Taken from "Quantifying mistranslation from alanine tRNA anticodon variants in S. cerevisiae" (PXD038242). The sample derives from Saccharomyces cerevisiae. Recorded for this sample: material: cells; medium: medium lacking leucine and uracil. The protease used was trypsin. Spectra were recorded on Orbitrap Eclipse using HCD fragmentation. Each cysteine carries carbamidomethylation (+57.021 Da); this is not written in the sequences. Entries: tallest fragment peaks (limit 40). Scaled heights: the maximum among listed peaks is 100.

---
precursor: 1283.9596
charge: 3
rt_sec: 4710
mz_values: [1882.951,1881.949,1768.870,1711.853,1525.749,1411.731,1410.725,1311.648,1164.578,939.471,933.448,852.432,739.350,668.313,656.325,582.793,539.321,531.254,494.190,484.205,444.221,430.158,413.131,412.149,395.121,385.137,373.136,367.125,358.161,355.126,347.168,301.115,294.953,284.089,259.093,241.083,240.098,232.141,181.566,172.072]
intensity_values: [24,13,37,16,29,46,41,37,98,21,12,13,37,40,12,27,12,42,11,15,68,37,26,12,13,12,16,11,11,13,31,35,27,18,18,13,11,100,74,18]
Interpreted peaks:
232.141,y(2)+ +GR
172.072,b(2)+ +GN
301.115,b(3)+ +E
430.158,b(4)+ +E
284.089,b(3)-NH3+
412.149,b(4)-H2O+
413.131,b(4)-NH3+
355.126,int(NEE-H2O)
358.161,int(EEV)
373.136,int(NEE)
539.321,int(PLSLQ)
Plausible peptides:
#1 GNEEVEQDEPLSLQTK(+43.01)ELGSVDVFPQSLAHSPNGR (doubtful, 25%)
#2 something unlisted (leaning, 75%)
Precursor neutral mass: 3848.857 Da